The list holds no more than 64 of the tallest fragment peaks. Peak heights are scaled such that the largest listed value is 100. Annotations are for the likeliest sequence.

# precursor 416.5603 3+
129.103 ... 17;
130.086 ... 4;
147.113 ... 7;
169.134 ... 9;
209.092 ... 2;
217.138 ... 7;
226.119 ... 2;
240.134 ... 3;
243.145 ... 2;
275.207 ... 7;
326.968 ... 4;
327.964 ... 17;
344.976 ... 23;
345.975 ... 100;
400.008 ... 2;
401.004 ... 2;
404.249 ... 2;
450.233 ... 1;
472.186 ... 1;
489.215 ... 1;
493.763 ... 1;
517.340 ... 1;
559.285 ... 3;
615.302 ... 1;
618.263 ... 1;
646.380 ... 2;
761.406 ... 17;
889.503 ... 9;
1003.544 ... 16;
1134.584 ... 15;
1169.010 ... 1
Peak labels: 147.11: y1 +K; 275.21: y2 +K; 404.25: y3 +E; 517.34: y4 +I; 646.38: y5 +E; 761.41: y6 +D; 889.50: y7 +K; 1003.54: y8 +N; 1134.58: y9 +M; 129.10: y1-H2O; 130.09: y1-NH3; 493.76: y8-NH3²⁺; 559.29: y9-NH3²⁺; 217.14: a2; 489.22: int. MNKD
Peptide: IMNKDEIEKK [almost certain]
Molecular formula: C53H94N14O18S
Theoretical neutral mass: 1246.6591 Da
Share of listed intensity explained: 39%
Backbone bonds with an ion: 9 of 9

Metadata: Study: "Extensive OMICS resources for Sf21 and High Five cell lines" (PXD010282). The study covers Spodoptera frugiperda and Trichoplusia ni. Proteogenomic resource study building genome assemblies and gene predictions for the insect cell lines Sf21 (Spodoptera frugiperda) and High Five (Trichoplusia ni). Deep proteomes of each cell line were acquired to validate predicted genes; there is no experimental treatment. Conditions of this sample: strain: High Five; material: cells; extract: tryptic peptides, high pH reversed-phase prefractionated; method: MaxQuant Andromeda peak list, HCD FTMS. Digestion protease: trypsin. Fragment peaks have been charge-reduced to 1+ wherever their charge could be determined.